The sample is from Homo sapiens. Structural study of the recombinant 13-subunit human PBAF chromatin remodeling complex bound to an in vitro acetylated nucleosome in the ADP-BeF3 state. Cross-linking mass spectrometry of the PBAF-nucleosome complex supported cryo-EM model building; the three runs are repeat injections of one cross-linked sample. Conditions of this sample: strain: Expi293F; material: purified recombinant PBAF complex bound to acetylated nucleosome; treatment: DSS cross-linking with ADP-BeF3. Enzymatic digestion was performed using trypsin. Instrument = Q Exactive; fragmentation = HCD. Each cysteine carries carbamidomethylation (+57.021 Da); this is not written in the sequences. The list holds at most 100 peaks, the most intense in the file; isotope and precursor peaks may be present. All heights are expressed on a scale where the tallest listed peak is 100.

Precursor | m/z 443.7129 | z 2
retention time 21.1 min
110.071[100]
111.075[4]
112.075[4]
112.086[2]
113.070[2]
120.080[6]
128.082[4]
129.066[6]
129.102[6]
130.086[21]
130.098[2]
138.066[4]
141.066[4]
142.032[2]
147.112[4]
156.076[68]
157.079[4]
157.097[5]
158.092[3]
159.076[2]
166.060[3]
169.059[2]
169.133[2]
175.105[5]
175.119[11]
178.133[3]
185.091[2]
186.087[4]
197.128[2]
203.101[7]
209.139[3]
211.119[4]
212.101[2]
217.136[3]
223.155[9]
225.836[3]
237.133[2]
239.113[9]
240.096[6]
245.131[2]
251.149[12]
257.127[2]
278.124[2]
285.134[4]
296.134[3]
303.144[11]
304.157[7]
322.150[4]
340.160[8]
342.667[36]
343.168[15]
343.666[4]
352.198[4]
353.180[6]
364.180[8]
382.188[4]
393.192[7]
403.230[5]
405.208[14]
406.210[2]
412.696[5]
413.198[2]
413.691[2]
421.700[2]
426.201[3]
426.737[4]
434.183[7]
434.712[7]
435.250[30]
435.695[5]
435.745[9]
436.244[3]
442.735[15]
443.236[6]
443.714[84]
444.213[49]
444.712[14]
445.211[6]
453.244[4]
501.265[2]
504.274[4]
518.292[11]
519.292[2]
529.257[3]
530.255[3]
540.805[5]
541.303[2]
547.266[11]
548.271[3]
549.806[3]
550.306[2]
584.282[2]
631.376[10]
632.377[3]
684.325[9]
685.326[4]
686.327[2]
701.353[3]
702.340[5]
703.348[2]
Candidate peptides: {"TTHLMFH": "secure, 99%"}
Modifications: none; Elemental formula: C40H59N11O10S; Precursor mass error: -6.2 ppm; Explained intensity: 64%; Source protein: AT-rich interactive domain-containing protein 2 (ARID2, Q68CP9); Residues the ladder does not order: none
Ions assigned: 110.071 [immonium H] | 111.075 [immonium H isotope] | 120.080 [immonium F] | 138.066 [y1-H2O] | 156.076 [y1] | 157.079 [y1 isotope] | 175.105 [a2] | 185.091 [b2-H2O] | 203.101 [b2] | 211.119 [internal-TH-CO] | 217.136 [internal-LM-CO] | 223.155 [internal-HL-CO] | 239.113 [internal-TH] | 245.131 [internal-LM] | 251.149 [internal-HL] | 285.134 [y2-H2O] | 303.144 [y2] | 322.150 [b3-H2O] | 340.160 [b3] | 342.667 [y5 2+] | 343.168 [y5 2+ isotope] | 352.198 [internal-THL] | 382.188 [internal-HLM] | 393.192 [y6 2+] | 434.183 [y3] | 434.712 [parent-H2O 2+] | 443.714 [parent 2+] | 444.213 [parent 2+ isotope] | 444.712 [parent 2+ 2nd isotope] | 445.211 [parent 2+ 3rd isotope] | 453.244 [b4] | 529.257 [y4-H2O] | 547.266 [y4] | 548.271 [y4 isotope] | 584.282 [b5] | 684.325 [y5] | 685.326 [y5 isotope] | 686.327 [y5 2nd isotope]